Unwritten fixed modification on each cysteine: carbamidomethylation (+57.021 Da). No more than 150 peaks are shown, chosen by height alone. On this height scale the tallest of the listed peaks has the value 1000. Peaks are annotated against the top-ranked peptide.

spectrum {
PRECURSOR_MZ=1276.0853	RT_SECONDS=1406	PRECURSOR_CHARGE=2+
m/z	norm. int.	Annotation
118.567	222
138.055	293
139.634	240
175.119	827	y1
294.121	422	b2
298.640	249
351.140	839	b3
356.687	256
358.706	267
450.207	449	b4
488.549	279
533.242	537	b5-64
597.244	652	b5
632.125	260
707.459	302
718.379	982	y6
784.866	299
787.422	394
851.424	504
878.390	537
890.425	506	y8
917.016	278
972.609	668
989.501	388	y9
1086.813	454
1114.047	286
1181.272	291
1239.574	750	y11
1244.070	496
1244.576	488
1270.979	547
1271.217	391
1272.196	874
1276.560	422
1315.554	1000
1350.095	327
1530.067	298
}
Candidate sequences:
  (fo)-HQGVM(ox)VGMGQKDSYVGDEAQSKR 40%
Precursor neutral mass: 2550.156 Da

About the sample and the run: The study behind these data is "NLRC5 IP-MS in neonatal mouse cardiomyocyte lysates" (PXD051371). The sample was sourced from Mus musculus. The protease used was trypsin. Peptides were fragmented with HCD and the spectra were recorded on Q Exactive HF.